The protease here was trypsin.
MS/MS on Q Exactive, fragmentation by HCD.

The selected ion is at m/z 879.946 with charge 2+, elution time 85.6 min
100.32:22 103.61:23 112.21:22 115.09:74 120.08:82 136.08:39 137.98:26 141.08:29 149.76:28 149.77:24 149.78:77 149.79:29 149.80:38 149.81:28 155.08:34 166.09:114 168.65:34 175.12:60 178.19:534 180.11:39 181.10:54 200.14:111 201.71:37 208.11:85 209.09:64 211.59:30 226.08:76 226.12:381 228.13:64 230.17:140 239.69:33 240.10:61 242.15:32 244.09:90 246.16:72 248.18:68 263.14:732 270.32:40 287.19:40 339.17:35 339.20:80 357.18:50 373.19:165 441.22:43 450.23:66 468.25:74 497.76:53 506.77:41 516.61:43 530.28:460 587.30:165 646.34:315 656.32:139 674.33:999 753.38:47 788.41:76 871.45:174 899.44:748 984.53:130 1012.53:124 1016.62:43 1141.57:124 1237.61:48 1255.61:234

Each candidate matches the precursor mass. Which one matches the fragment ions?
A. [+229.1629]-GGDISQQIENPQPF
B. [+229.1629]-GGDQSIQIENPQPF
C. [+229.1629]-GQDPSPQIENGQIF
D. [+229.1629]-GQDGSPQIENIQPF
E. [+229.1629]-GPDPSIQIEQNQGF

Option D.

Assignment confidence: very strong, 99%
Assigned peaks: 120.08 = Imm-F, 166.09 = y1+, 200.14 = int NI-CO, 226.12 = int PQ, 228.13 = int NI, 230.17 = tag ion, 242.15 = int QI, 244.09 = int QD, 263.14 = y2+, 287.19 = b1+, 339.17 = int IEN-H2O, 339.20 = int PQI, 357.18 = int IEN, 373.19 = y3-H2O+, 468.25 = int PQIE, 530.28 = b3+, 587.30 = b4+, 646.34 = a5+, 656.32 = b5-H2O+, 674.33 = b5+, 753.38 = b6-H2O+, 871.45 = a7+, 899.44 = b7+, 984.53 = a8+, 1012.53 = b8+, 1141.57 = b9+, 1237.61 = b10-H2O+, 1255.61 = b10+